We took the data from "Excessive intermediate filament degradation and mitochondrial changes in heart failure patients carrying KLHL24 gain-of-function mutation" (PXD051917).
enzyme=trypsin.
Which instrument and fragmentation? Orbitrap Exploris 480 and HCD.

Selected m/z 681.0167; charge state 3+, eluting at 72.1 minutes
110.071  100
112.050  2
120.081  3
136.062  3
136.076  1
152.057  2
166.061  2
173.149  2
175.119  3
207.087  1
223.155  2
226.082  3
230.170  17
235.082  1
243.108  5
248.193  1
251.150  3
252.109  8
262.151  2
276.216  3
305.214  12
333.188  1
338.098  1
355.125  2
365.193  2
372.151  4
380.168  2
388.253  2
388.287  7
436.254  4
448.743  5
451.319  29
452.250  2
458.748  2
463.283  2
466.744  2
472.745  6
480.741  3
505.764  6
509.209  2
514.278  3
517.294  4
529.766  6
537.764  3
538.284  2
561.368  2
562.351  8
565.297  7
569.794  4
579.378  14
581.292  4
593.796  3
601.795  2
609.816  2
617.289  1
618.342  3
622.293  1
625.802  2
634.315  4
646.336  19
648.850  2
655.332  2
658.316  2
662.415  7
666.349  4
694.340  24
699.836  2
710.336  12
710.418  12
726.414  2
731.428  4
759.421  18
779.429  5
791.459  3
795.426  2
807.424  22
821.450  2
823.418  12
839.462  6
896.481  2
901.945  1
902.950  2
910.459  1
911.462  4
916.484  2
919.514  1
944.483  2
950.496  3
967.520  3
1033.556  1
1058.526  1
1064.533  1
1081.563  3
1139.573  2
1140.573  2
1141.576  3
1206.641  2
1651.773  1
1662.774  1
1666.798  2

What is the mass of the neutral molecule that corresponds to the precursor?
Neutral mass = 3 × (m/z − 1.00728) = 2040.028 Da.

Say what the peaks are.
| m/z | ion |
|---|---|
| 110.071 | imm. H |
| 223.155 | internal LH-CO |
| 243.108 | internal NQ |
| 251.150 | internal LH |
| 252.109 | internal HN |
| 305.214 | tag ion |
| 365.193 | internal LHN |
| 372.151 | internal NQE |
| 380.168 | internal HNQ |
| 451.319 | y1 |
| 452.250 | b1 |
| 480.741 | b5 2+ |
| 509.209 | internal HNQE |
| 517.294 | b2-CH4SO |
| 537.764 | b6 2+ |
| 561.368 | y2-H2O |
| 562.351 | y2-NH3 |
| 579.378 | y2 |
| 581.292 | b2 |
| 601.795 | b7 2+ |
| 609.816 | y7 2+ |
| 646.336 | b3-CH4SO |
| 710.336 | b3 |
| 710.418 | y3 |
| 759.421 | b4-CH4SO |
| 795.426 | a4 |
| 821.450 | y4-H2O |
| 823.418 | b4 |
| 839.462 | y4 |
| 896.481 | b5-CH4SO |
| 950.496 | y5-NH3 |
| 967.520 | y5 |
| 1064.533 | y6-NH3 |
| 1081.563 | y6 |

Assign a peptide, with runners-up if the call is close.
[TMTpro]-M[Oxidation]EELHNQEMQK[TMTpro]
ID confidence: firm

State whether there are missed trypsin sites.
No missed sites.

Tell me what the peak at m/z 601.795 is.
m/z: 601.795 | Ion: b7 2+ | Description: the first 7 residues (MEELHNQ), charge 2+